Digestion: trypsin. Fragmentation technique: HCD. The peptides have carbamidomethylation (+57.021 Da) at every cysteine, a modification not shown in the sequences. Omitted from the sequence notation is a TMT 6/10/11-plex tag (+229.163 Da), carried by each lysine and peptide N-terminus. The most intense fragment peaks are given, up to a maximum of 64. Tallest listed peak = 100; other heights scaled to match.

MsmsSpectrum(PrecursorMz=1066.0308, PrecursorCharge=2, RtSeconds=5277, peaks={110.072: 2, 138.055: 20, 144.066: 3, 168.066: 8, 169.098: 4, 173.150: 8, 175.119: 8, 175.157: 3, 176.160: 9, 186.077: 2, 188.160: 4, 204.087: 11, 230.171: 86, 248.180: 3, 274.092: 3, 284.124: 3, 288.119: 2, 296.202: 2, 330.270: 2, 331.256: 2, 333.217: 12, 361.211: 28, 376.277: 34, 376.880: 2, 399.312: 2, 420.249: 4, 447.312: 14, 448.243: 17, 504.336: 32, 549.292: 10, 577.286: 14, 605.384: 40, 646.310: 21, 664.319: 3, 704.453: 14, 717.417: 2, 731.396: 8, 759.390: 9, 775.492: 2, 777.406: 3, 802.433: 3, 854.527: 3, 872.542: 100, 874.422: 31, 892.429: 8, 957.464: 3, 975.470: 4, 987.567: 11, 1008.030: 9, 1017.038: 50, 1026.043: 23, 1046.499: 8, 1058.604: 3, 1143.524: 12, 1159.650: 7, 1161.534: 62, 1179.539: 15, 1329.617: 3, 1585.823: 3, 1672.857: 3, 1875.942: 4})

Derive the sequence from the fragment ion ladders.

Precursor m/z = 1066.0308, charge = 2+, neutral mass = 2130.047 Da.

y ions read from the C-terminal end; the starting point is water plus a proton (19.018):
y1 376.277: +357.259 = K(+229.16)
y2 447.312: +71.035 = A
y3 504.336: +57.024 = G
y4 605.384: +101.048 = T
y5 704.453: +99.069 = V
y6 775.492: +71.039 = A
y7 872.542: +97.050 = P
y8 987.567: +115.025 = D
y9 1058.604: +71.037 = A
Intact peptide (MH+) less the final y ion: 1072.45 = residues left unassigned

In the b series, reading runs from the N-terminus and begins at a proton (1.007):
b1 361.211: +360.204 = M with the terminal +229.16
b2 448.243: +87.032 = S
b3 577.286: +129.043 = E
b4 664.319: +87.033 = S
b5 777.406: +113.087 = L/I
b6 892.429: +115.023 = D

Between the cleavages of b 892.429 and y 1058.604, by the precursor mass: 181.03 = T(+79.97)

The matched peptide reads MSESLDT[Phospho]ADPAVTGAK and has a calculated mass of 2130.032 Da. The mass differences alone cannot distinguish L from I.

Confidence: very likely, 85%
Other possibilities: MSES[Phospho]LDTADPAVTGAK (long shot, 15%)
Peaks accounted for (first sequence): 376.28 y1, 447.31 y2, 504.34 y3, 605.38 y4, 704.45 y5, 775.49 y6, 872.54 y7, 987.57 y8, 1058.60 y9, 361.21 b1, 448.24 b2, 577.29 b3, 664.32 b4, 777.41 b5, 892.43 b6, 854.53 y7-H2O, 1585.82 y14-H3PO4, 1672.86 y15-H3PO4, 646.31 b4-H2O, 759.39 b5-H2O, 874.42 b6-H2O, 975.47 b7-H3PO4, 1046.50 b8-H3PO4, 1161.53 b9-H3PO4, 1329.62 b11-H3PO4, 333.22 a1, 420.25 a2, 549.29 a3, 1017.04 precursor-H3PO4^2+, 169.10 internal PA, 284.12 internal ADP, 230.17 cleaved tag